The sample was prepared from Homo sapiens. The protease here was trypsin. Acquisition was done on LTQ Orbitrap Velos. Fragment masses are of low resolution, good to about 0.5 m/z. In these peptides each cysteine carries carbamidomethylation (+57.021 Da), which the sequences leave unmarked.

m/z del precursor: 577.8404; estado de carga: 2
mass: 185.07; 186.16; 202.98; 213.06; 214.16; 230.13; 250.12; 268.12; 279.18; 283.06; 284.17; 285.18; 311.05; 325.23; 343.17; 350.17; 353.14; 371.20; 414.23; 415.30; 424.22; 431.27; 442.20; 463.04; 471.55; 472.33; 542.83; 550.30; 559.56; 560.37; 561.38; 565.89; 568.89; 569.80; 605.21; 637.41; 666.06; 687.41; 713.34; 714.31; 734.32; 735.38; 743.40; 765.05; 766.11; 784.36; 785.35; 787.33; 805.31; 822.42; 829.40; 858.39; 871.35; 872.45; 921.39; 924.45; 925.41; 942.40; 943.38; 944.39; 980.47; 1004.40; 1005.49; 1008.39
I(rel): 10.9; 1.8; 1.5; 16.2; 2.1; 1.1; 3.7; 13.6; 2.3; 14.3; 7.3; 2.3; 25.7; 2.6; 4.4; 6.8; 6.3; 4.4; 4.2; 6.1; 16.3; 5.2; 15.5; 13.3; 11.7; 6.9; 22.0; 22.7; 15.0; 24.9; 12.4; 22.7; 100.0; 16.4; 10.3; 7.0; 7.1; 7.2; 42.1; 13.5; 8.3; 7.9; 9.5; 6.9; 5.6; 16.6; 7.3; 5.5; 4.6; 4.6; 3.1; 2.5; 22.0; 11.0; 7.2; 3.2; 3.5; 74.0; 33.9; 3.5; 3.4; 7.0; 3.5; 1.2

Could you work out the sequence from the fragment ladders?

The precursor's neutral mass is 1153.666 Da, given m/z 577.8404 and charge 2+.

y fragments, read from the C-terminus, starting with one water and one proton (19.018):
y2 279.18: +260.16 = a gap consistent with E + M, or F + L/I, or L/I + M(+15.99), or P + Y
y3 350.17: +70.99 = A
y5 550.30: +200.13 = a gap consistent with A + E, or L/I + S, or T + V
y6 713.34: +163.04 = Y
y7 784.36: +71.02 = A
y8 871.35: +86.99 = S
y9 942.40: +71.05 = A
What is left from the last y ion to MH+: 212.27 = a gap consistent with D + P, or L/I + V

b-ion series, N-terminus onward, starting at 1.007 (a proton):
b2 213.06: +212.05 = a gap consistent with D + P, or L/I + V
b4 371.20: +158.14 = a gap consistent with A + S, or G + T
b5 442.20: +71.00 = A
b6 605.21: +163.01 = Y
b8 805.31: +200.10 = a gap consistent with A + E, or L/I + S, or T + V
b10 1004.40: +199.09 = a gap consistent with A + K/Q
Going from the last b ion to the whole peptide (MH+ minus water): 132.26 = a stretch of undetermined residues

Across the two ladders, b 1004.40 to the complement of y 279.18: 127.90 = K/Q

That gives <gap 212.05>ASAY<gap 200.10>A(K/Q)<gap 132.26>; these steps do not settle the rest.

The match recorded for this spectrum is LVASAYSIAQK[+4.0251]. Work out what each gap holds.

- LV: calculated 212.152, observed 212.05
- SI: calculated 200.116, observed 200.10
- K[+4.0251]: calculated 132.120, observed 132.26
Total: 1153.664 Da calculated, 1153.666 Da from the precursor.

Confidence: 99%
Marked peaks: 279.18 y2, 350.17 y3, 550.30 y5, 713.34 y6, 784.36 y7, 871.35 y8, 942.40 y9, 213.06 b2, 371.20 b4, 442.20 b5, 605.21 b6, 805.31 b8, 1004.40 b10, 924.45 y9-H2O, 925.41 y9-NH3, 353.14 b4-H2O, 424.22 b5-H2O, 787.33 b8-H2O, 858.39 b9-H2O, 185.07 a2, 343.17 a4, 414.23 a5, 568.89 parent-H2O^2, 714.31 y6 isotope, 785.35 y7 isotope, 872.45 y8 isotope, 943.38 y9 isotope, 1005.49 b10 isotope